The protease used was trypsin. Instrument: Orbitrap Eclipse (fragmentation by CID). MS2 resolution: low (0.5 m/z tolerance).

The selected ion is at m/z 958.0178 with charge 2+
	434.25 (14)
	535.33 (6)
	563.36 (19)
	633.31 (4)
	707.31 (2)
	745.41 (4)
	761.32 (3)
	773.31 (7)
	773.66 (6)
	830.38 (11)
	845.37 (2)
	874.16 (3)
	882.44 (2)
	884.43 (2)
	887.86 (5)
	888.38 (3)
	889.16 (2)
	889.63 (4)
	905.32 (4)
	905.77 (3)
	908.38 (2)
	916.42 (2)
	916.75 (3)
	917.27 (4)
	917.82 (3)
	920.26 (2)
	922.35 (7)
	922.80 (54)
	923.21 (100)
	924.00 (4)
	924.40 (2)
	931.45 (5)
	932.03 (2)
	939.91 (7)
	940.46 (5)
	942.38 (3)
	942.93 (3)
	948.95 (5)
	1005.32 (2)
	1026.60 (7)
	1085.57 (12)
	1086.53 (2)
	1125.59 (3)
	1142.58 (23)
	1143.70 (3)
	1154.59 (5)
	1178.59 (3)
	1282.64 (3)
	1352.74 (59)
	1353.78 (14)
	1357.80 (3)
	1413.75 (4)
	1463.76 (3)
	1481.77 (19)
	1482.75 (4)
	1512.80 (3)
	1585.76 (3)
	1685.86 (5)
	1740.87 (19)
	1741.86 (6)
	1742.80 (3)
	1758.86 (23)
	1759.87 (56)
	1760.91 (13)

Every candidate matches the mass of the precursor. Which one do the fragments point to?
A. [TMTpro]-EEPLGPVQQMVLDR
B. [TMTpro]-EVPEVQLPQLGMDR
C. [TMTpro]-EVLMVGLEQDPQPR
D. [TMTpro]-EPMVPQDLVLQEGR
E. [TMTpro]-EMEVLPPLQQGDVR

Option A: [TMTpro]-EEPLGPVQQMVLDR. Matched b and y ion counts: 17 for A, 3 for B, 3 for C, 5 for D and 3 for E.

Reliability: secure, 99%
What each peak is: 1352.74 is y12, 1142.58 is y10, 563.36 is b2, 1740.87 is b13, 1481.77 is y13, 434.25 is b1, 1353.78 is y12 isotope, 1085.57 is y9, 830.38 is b5, 773.31 is b4, 1026.60 is b7, 1741.86 is b13 isotope, 535.33 is a2, 1154.59 is b8, 948.95 is precursor-18(2+), 745.41 is a4, 1482.75 is y13 isotope, 633.31 is y5, 1413.75 is b10, 1125.59 is y10-17, 1282.64 is b9, 1512.80 is b11, 1463.76 is y13-18, 761.32 is y6, 1143.70 is y10 isotope, 1086.53 is y9 isotope